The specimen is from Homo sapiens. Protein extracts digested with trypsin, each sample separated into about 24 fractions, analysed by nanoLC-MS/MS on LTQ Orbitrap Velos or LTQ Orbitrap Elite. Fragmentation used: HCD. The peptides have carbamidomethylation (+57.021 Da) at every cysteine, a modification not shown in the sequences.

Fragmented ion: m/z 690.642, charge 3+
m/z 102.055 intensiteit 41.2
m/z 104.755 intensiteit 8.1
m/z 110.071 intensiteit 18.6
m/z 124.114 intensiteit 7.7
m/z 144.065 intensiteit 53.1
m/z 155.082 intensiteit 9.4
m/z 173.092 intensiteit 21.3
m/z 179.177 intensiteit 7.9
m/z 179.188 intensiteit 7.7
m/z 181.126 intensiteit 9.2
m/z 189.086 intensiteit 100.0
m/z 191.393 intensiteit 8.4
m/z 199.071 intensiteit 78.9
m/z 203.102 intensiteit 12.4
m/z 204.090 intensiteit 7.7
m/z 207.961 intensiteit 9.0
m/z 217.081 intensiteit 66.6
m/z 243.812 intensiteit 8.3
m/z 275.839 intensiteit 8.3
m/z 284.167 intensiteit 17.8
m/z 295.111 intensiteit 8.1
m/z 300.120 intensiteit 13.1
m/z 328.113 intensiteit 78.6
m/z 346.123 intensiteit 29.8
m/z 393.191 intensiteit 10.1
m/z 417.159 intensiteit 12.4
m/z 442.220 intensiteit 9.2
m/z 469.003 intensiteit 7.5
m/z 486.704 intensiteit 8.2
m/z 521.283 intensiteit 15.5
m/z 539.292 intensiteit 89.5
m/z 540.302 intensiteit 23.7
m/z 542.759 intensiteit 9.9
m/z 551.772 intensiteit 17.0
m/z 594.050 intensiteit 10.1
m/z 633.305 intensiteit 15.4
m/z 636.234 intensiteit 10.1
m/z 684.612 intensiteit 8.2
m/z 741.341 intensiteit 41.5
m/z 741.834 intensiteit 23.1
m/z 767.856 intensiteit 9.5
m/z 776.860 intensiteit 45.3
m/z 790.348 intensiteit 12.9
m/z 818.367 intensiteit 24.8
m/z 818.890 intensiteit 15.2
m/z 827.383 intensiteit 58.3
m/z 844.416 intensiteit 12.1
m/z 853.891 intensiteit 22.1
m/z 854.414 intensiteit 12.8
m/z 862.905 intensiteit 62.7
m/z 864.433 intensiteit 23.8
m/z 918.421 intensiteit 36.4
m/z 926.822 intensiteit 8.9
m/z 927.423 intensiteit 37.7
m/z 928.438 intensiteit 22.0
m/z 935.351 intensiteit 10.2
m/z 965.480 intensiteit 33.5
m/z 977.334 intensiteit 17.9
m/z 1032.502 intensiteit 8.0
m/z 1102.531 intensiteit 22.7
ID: DTEATATDYHTTSHPGTHK (prob. 99%)
PTMs: none; Elemental formula: C86H128N26O34; Bonds covered: 10 of 18; Source protein: Band 3 anion transport protein (SLC4A1, P02730); Location: 38-56; Neutral mass: 2068.904 Da
Ion assignments: 539.292 [y5], 864.433 [y8], 965.480 [y9], 1102.531 [y10], 551.772 [y10++], 633.305 [y11++], 741.341 [y13++], 776.860 [y14++], 827.383 [y15++], 862.905 [y16++], 927.423 [y17++], 217.081 [b2], 346.123 [b3], 417.159 [b4], 521.283 [y5-H2O], 767.856 [y14-H2O++], 853.891 [y16-H2O++], 918.421 [y17-H2O++], 199.071 [b2-H2O], 328.113 [b3-H2O], 189.086 [a2], 155.082 [int PG], 173.092 [int AT], 203.102 [int TT], 393.191 [int HPGT], 102.055 [immonium E], 110.071 [immonium H]